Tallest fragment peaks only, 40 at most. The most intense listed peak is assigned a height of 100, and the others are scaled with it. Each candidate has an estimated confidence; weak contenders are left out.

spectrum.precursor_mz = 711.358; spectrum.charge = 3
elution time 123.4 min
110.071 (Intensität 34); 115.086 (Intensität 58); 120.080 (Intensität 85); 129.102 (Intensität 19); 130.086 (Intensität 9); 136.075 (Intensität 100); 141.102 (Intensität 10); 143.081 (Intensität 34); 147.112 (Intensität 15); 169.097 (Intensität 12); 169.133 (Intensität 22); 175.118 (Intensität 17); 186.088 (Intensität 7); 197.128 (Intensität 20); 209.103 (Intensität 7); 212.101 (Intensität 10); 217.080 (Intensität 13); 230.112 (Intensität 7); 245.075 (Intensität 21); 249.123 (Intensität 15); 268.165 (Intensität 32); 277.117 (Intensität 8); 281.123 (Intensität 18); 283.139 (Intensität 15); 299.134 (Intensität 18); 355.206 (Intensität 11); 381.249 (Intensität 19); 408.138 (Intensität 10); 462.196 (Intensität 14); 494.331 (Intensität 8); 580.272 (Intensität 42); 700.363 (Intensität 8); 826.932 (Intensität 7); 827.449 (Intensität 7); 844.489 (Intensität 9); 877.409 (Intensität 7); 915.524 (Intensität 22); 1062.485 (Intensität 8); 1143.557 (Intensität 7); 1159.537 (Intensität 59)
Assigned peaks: 147.112 y1 +K; 877.409 y6; 1062.485 y8 +GQ; 1159.537 y9 +P; 580.272 y9 2+; 826.932 y14 2+; 143.081 b1 +[Carbamyl]-V; 230.112 b2 +S; 129.102 y1-H2O; 130.086 y1-NH3; 212.101 b2-H2O; 299.134 b3-H2O; 462.196 b4-H2O; 115.086 a1; 169.133 int PV-CO; 186.088 int GQ; 197.128 int PV; 268.165 int PVA; 283.139 int PGQ; 381.249 int PVAL; 494.331 int PVALI; 120.080 immonium F; 136.075 immonium Y
Ranked matches:
  [Carbamyl]-VSSYPVALIPGQFQEYYK (tentative, 40%)
  none of these (tentative, 60%)
Measured neutral mass: 2131.052 Da

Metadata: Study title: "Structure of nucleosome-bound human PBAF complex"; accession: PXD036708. The sample under study is from Homo sapiens. The sample: strain: Expi293F; material: purified recombinant PBAF complex bound to acetylated nucleosome; treatment: DSS cross-linking with ADP-BeF3. Protease used: trypsin. The measurements used Q Exactive as the mass spectrometer and HCD for fragmentation.